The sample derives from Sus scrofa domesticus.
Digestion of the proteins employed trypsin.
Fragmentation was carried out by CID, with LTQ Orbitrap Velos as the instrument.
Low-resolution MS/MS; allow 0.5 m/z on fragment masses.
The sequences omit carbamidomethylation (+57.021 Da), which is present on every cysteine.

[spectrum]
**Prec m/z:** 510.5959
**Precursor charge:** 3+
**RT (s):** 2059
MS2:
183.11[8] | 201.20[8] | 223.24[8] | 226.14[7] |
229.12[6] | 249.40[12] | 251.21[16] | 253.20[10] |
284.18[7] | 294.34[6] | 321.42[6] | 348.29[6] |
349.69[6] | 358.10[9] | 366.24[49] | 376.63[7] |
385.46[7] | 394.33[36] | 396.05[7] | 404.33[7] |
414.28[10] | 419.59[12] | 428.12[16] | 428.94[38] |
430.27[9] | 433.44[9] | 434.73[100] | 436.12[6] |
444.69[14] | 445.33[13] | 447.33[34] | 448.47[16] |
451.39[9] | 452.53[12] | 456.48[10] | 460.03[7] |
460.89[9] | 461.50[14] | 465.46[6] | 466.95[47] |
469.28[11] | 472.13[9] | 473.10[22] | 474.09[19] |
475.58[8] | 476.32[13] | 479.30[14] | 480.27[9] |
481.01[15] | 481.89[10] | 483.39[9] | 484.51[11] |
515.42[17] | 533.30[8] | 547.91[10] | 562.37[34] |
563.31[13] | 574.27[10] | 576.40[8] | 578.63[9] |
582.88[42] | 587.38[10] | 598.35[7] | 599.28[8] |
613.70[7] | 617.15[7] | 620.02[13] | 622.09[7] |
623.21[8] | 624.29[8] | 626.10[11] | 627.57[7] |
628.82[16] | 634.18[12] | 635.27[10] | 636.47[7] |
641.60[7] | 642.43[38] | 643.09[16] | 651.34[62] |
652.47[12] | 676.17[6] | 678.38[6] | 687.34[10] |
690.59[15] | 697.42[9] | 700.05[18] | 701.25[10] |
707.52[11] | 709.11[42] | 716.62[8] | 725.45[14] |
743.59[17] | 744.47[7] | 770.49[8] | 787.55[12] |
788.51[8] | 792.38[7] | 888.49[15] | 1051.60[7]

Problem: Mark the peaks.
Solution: 447.33 is y3 +WNK, 562.37 is y4 +D, 690.59 is y5 +K, 787.55 is y6 +P, 394.33 is y6 2+, 888.49 is y7 +T, 1051.60 is y8 +Y, 582.88 is y9 2+ +L, 651.34 is y10 2+ +H, 434.73 is y10 3+, 709.11 is y11 2+ +D, 229.12 is b2 +ID, 366.24 is b3 +H, 479.30 is b4 +L, 642.43 is b5 +Y, 430.27 is y3-NH3, 770.49 is y6-NH3, 348.29 is b3-H2O, 725.45 is b6-H2O, 201.20 is a2, 451.39 is a4, 563.31 is y4 iso1, 788.51 is y6 iso1

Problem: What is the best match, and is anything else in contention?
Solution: IDHLYTPKDWNK
Certainty: high, 99%
Also possible: -

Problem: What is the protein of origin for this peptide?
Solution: NTR domain-containing protein (LOC110261265, A0A8D1C775), residues 158 to 169; number of other genes with the same peptide: 1.

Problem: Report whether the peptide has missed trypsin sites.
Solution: The sequence shows 1: after K8.

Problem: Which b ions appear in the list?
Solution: b2, b3, b4 and b5.